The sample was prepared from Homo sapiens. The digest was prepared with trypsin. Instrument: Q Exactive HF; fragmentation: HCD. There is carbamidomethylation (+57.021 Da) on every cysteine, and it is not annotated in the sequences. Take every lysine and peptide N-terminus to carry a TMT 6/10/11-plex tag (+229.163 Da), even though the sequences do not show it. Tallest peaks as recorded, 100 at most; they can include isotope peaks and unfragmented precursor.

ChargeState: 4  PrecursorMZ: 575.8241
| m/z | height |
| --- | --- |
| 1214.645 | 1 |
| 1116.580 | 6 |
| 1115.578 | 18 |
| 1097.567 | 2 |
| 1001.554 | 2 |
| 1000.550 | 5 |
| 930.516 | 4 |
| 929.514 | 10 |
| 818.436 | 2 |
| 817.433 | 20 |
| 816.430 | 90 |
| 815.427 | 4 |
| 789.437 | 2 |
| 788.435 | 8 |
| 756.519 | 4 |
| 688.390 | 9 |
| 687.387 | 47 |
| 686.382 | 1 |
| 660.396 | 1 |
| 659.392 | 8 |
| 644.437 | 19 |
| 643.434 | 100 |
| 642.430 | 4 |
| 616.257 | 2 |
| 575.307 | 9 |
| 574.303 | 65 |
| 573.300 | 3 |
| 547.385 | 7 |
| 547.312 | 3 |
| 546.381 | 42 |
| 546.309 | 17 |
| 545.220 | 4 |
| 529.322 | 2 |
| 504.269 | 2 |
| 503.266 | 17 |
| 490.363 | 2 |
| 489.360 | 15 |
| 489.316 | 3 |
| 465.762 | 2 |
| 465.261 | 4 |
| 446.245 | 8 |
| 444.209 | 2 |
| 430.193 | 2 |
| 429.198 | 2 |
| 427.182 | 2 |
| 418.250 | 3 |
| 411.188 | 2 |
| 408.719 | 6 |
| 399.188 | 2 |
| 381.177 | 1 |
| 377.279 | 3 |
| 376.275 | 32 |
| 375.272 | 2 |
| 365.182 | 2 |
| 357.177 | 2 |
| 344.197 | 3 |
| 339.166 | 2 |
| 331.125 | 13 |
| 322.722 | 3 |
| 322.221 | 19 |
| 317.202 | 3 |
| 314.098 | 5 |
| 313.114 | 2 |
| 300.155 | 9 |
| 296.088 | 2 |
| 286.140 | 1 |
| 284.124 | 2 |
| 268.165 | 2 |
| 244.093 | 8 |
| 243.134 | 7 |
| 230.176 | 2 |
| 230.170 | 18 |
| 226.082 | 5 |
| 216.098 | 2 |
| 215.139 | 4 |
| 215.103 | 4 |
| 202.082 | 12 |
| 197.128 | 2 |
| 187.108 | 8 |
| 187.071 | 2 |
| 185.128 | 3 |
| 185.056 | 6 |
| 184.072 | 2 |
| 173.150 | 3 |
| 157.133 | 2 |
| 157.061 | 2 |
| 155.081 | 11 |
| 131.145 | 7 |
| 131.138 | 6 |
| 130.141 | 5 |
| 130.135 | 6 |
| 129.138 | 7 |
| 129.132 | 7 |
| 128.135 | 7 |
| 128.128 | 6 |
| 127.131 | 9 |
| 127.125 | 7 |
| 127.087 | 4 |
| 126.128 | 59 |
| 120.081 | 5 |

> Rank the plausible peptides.
SEGALELADVSNELPGLK (99%)

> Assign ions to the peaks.
376.28,y1
489.36,y2
546.38,y3
643.43,y4
322.22,y4++
756.52,y5
686.38,y11++
317.20,b1
446.25,b2
503.27,b3
687.39,b5
816.43,b6
929.51,b7
1000.55,b8
1115.58,b9
1214.65,b10
1097.57,b9-H2O
418.25,a2
659.39,a5
788.44,a6
127.09,PG-CO internal
155.08,PG internal
157.13,AL-CO internal
184.07,SN-H2O internal
185.13,AL internal
187.07,EG internal
187.11,VS internal
202.08,SN internal
215.10,DV internal
215.14,LE-CO internal
216.10,NE-CO internal
226.08,NE-H2O internal
243.13,LE internal
244.09,NE internal
268.17,LPG internal
286.14,ADV internal
300.16,LAD internal
313.11,SNE-H2O internal
331.13,SNE internal
339.17,NEL-H2O internal
357.18,NEL internal
429.20,ELAD internal
430.19,VSNE internal
444.21,SNEL internal
230.17,cleaved tag
126.13,reporter
127.13,reporter
127.13,reporter
128.13,reporter
128.14,reporter
129.13,reporter
129.14,reporter
130.14,reporter
130.14,reporter
131.14,reporter
131.15,reporter
322.72,y4++ iso1
377.28,y1 iso1
490.36,y2 iso1
504.27,b3 iso1
547.39,y3 iso1
644.44,y4 iso1
660.40,a5 iso1
688.39,b5 iso1
789.44,a6 iso1
817.43,b6 iso1
818.44,b6 iso2
930.52,b7 iso1
1001.55,b8 iso1
1116.58,b9 iso1

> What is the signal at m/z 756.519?
The signal at m/z 756.519 corresponds to y5, namely the last 5 residues (LPGLK), charge 1+.